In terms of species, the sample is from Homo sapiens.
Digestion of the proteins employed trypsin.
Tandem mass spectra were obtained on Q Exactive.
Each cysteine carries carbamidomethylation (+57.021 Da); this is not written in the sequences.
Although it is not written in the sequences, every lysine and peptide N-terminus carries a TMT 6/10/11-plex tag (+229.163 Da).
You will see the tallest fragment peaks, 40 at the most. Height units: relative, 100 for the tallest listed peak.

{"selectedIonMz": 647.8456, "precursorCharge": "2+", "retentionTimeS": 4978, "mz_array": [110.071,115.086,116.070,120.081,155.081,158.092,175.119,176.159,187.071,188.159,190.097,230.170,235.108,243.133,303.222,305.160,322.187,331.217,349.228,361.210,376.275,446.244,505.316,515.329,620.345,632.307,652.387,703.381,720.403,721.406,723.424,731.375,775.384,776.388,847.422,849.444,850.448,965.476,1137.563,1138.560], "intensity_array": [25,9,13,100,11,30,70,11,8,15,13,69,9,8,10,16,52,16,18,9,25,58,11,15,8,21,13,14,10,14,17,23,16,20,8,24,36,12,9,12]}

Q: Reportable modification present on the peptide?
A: Yes, as follows: deamidation on N2.

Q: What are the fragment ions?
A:
175.119  y1
322.187  y2
720.403  y6
849.444  y7
331.217  b1
446.244  b2
632.307  b4
731.375  b5
158.092  y1-NH3
305.160  y2-NH3
703.381  y6-NH3
303.222  a1
187.071  internal EG
243.133  internal IE
120.081  imm(F)
230.170  intact tag

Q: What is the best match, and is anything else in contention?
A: TN[+0.9840]EGVIEFR
Est. probability: 99%